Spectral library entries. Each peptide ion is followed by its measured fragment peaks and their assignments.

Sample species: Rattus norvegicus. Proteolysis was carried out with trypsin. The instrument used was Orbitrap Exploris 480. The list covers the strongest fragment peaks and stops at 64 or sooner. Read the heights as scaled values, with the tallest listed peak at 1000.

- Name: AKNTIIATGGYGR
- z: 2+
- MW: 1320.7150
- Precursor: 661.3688
n	ProductMz	relative abundance	ion
1	129.102	579
2	132.077	280
3	133.043	48
4	147.113	103
5	156.113	51
6	159.113	1000
7	175.119	719	y1
8	184.072	33
9	187.108	354
10	199.181	59
11	200.139	141	b2
12	214.118	33
13	216.098	50	internal-TGG
14	226.118	35
15	226.328	500
16	227.175	96
17	233.095	77
18	234.144	35
19	244.165	518
20	247.086	60
21	261.090	376
22	271.104	40
23	271.176	396
24	275.081	210
25	288.203	63
26	299.171	37
27	301.151	130
28	311.171	47
29	314.183	56	b3
30	318.177	61
31	328.169	37
32	332.163	44	y7-H2O^2+
33	355.196	125
34	372.224	94
35	374.147	34
36	374.174	364
37	384.261	221
38	401.287	59
39	415.231	40	b4
40	443.261	258
41	445.151	52
42	461.182	49
43	487.259	40
44	490.232	35
45	500.317	39
46	509.245	59	y5
47	510.302	38	b5-H2O
48	532.327	332
49	542.330	186
50	562.280	92
51	610.294	109	y6
52	631.331	33
53	673.369	174
54	681.331	249	y7
55	774.417	232
56	794.415	492	y8
57	861.450	454
58	907.498	203	y9
59	1008.545	173	y10
60	1021.477	156
61	1031.466	72
62	1122.591	308	y11
63	1135.523	185
64	1146.492	41
Probability correct: 90%

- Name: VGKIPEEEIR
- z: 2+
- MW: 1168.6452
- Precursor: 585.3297
n	ProductMz	relative abundance	ion
1	120.081	295
2	129.102	1000	a2
3	136.076	122
4	147.076	43
5	147.113	171
6	157.134	87
7	173.129	37
8	175.072	29
9	175.119	157	y1
10	181.097	37
11	185.128	40
12	186.124	217	internal-GK
13	199.108	23
14	207.113	45
15	214.119	62
16	217.082	26
17	226.119	72
18	226.319	24
19	226.335	35
20	234.145	53
21	235.107	31
22	240.134	41
23	244.166	26
24	260.197	42
25	262.139	45
26	272.172	51
27	285.192	134	b3
28	288.203	63	y2
29	299.208	29	internal-GKI
30	304.129	24
31	356.169	119
32	359.204	25
33	370.281	36	a4
34	386.696	27	y6^2+
35	398.276	277	b4
36	409.208	43
37	420.690	103
38	434.688	35
39	496.204	26
40	537.304	26
41	546.289	46	y4
42	549.937	24
43	564.295	23
44	610.332	93
45	637.816	53
46	648.323	43
47	649.792	37
48	666.347	36
49	690.321	35
50	691.326	46
51	762.357	41
52	772.384	971	y6
53	779.433	49
54	821.359	27
55	822.362	52
56	849.396	101
57	868.364	28
58	878.329	52
59	885.468	150	y7
60	907.455	35
61	935.448	42
62	984.399	32
63	996.465	38
64	1070.585	23	y9
Probability correct: 99%

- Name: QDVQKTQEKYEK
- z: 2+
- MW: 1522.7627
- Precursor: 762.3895
n	ProductMz	relative abundance	ion
1	129.102	475	y1-H2O
2	132.077	50
3	136.076	84	imm(Y)
4	147.113	190	y1
5	171.149	66
6	175.119	191
7	199.144	68
8	216.098	74	a2
9	226.316	87
10	226.332	448
11	228.134	74	internal-VQ
12	232.140	166
13	239.150	62
14	240.134	265
15	243.109	229
16	244.093	383	b2
17	258.145	210	y2-H2O
18	276.156	152	y2
19	289.132	57
20	298.140	102
21	306.159	46
22	313.186	108
23	330.213	48
24	343.161	282	b3
25	356.193	49
26	358.136	135
27	439.219	253	y3
28	453.208	128	b4-H2O
29	457.241	69
30	487.250	73	internal-KTQE
31	504.224	47
32	527.283	53	y8^2+
33	534.279	47	b9-H2O^2+
34	556.271	76
35	564.227	56
36	567.313	149	y4
37	575.263	49
38	582.802	92	y9-NH3^2+
39	591.311	66	y9^2+
40	602.307	48
41	615.810	72	b10-H2O^2+
42	640.846	151	y10^2+
43	680.332	89	b11-H2O^2+
44	680.829	145	b11-H2O^2+ iso1
45	683.335	56	b6-NH3
46	689.336	80	b11^2+
47	696.357	73	y5
48	698.357	65	y11^2+
49	718.365	94
50	729.843	47
51	753.383	408	p-H2O^2+
52	753.879	1000	p-NH3^2+
53	811.396	61	b7-NH3
54	824.409	103	y6
55	925.463	432	y7
56	939.452	58	b8-H2O
57	1035.536	46
58	1053.556	391	y8
59	1068.539	65	b9-NH3
60	1164.600	112
61	1181.614	131	y9
62	1231.593	51	b10-NH3
63	1280.683	79	y10
64	1360.639	45	b11-NH3
Probability correct: 99%